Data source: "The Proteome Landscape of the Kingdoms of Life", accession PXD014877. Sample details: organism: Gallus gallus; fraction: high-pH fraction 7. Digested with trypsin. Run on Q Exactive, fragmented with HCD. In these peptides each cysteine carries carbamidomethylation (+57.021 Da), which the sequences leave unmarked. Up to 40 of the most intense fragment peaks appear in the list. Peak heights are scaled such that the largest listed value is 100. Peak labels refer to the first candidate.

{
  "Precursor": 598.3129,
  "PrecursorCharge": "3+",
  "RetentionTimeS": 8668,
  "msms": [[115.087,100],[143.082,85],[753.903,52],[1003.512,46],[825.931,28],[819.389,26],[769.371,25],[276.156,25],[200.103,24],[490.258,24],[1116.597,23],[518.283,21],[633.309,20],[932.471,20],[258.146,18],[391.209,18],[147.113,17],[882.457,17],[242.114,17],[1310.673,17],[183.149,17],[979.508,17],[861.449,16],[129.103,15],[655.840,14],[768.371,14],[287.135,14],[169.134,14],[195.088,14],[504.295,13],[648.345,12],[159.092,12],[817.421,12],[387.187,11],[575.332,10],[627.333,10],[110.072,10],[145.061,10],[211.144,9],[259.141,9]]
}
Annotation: a2+ (115.09); b2+ (143.08); y13++ (753.90); y8+ (1003.51); y15++ (825.93); y6+ (819.39); y2+ (276.16); b3+ (200.10); y9+ (1116.60); y4+ (518.28); y5+ (633.31); y7+ (932.47); y2-H2O+ (258.15); internal-PVGH (391.21); y1+ (147.11); internal-GSP (242.11); y11+ (1310.67); y1-H2O+ (129.10); y11++ (655.84); b4+ (287.14); internal-GH (195.09); internal-PVGHI (504.30); immonium W (159.09); y15-NH3++ (817.42); y3-H2O+ (387.19); internal-PVGHIA (575.33); y10++ (627.33); immonium H (110.07); internal-GS (145.06); a4+ (259.14)
Peptide call: AAGSPVGHIALWDLEEK
Match probability: 99%
Modified residues: none; Elemental formula: C81H125N21O25; Calculated monoisotopic mass: 1791.9155 Da; Error: +0.7 ppm; Backbone bonds with an ion: 13 of 16; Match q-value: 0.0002; Neutral mass: 1791.917 Da; Cleavage: one end was not made by the enzyme